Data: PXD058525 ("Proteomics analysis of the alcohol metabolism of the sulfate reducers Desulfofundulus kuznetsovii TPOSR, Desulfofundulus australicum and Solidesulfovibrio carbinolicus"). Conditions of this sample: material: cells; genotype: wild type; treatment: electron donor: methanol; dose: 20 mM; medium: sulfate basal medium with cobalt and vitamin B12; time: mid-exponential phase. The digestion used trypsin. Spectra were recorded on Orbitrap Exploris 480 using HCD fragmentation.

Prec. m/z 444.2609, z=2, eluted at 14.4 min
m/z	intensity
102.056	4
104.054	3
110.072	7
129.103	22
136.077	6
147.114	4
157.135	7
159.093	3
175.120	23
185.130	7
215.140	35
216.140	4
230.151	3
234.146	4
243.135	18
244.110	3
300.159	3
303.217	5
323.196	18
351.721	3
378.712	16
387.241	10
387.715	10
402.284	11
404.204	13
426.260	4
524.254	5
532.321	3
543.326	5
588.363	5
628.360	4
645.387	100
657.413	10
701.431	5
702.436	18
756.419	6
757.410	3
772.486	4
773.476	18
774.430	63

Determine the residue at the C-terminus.
R (arginine).

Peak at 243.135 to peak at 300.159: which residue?
Observed difference: 57.024. Matching residue: glycine (G). Residue mass: 57.021.

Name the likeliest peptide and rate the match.
IEGWVKR
Confidence in the match: firm, 99%

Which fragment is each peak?
imm E 102.056, imm W 159.093, y1 175.120, a2 215.140, b2 243.135, int(GW) 244.110, b3 300.159, y2 303.217, y5++ 323.196, y6-H2O++ 378.712, y6++ 387.715, y3 402.284, y4 588.363, y5-NH3 628.360, y5 645.387, y6-H2O 756.419, y6-NH3 757.410, y6 774.430

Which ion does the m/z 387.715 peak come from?
m/z 387.715 is y6++: the last 6 residues (EGWVKR), charge 2+.

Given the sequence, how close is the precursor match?
The deviation from the calculated m/z of 444.2585 is +5.4 ppm.

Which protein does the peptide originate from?
SH3 domain-containing protein (C3Y92_14140, A0A4P6I357, Solidesulfovibrio carbinolicus), residues 127 to 133.

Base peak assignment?
The ion at m/z 645.387 is y5, corresponding to the last 5 residues (GWVKR), charge 1+.